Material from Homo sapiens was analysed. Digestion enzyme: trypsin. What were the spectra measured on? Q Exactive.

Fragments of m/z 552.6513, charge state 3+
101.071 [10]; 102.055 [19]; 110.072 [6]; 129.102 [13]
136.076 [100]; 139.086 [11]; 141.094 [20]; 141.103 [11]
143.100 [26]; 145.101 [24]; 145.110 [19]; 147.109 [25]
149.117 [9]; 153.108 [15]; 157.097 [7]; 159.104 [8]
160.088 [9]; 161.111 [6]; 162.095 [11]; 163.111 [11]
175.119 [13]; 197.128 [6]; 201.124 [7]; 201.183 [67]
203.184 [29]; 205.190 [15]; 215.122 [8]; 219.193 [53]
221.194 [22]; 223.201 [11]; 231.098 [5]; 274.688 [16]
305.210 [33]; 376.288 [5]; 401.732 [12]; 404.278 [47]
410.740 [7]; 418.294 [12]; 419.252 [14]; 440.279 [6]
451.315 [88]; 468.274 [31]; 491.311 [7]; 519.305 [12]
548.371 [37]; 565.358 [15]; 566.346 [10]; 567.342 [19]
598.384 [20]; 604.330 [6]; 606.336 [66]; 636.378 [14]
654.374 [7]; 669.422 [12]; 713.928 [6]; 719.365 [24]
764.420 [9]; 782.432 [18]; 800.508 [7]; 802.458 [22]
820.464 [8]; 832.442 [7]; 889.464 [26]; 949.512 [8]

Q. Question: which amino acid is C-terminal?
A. Residue: lysine (K).

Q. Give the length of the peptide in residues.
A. Length: 8 residues.

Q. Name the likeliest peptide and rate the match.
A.
1. (itraq8)-YVSQYYPK(itraq8) (very likely, 90%)

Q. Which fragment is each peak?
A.
m/z 451.315: y1
m/z 548.371: y2
m/z 274.688: y2++
m/z 468.274: b1
m/z 567.342: b2
m/z 654.374: b3
m/z 782.432: b4
m/z 764.420: b4-H2O
m/z 440.279: a1
m/z 101.071: imm(Q)
m/z 136.076: imm(Y)
m/z 305.210: tag ion

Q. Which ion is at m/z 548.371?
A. m/z 548.371 is identified as y2, representing the last 2 residues (PK), charge 1+.